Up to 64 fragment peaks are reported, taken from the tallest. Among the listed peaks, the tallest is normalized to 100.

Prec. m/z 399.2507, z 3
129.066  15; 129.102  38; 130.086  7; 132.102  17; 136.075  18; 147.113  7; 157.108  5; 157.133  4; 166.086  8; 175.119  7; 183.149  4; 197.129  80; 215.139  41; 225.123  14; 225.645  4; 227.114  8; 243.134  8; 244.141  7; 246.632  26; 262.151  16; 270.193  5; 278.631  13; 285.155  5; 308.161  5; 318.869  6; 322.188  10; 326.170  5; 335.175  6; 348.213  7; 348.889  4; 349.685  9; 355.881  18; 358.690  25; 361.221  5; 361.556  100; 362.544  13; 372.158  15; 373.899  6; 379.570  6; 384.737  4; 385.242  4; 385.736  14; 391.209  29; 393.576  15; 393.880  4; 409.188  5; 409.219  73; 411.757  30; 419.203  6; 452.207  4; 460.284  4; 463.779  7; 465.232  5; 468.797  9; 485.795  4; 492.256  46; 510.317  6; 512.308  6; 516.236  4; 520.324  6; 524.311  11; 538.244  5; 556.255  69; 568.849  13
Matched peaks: 132.102: y1 +L; 463.779: y8^2; 520.324: y9^2 +L; 270.193: b2 +RL; 468.797: b8^2; 243.134: y2-NH3; 411.757: b7-NH3^2; 460.284: b8-NH3^2; 524.311: b9-NH3^2; 393.576: prec-NH3^3
Best candidate: RLLGRSRPQL
Conf.: strong, 90%
Chemical formula: C51H94N20O13; Monoisotopic mass: 1194.7309 Da; Mass error: -0.5 ppm; Intensity explained: 11%; Bond coverage: 4 of 9; Protein: Cytochrome c oxidase subunit 6A1, mitochondrial (COX6A1, P12074); Location: 11-20; Neutral mass: 1194.730 Da; Residues whose order the peaks leave open: L3-P8

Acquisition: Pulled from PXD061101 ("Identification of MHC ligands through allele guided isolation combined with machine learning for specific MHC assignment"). The specimen is from Homo sapiens. The study tests how the acetonitrile concentration used to elute MHC class I ligands from C18 cartridges changes which ligands are recovered, including modified peptides and allele-specific ligands. Immunoprecipitated MHC eluates from one cell line lysate were split and eluted with 5%, 20%, 35%, 50% acetonitrile or a sequential mix. The data also support a new MHC class I ligand prediction algorithm. Experimental condition: strain: LP-1; material: cell line MHC class I immunopeptides; extract: 35% acetonitrile C18 elution. Proteolytic digestion was not part of the sample preparation. Instrument: Q Exactive; fragmentation: HCD.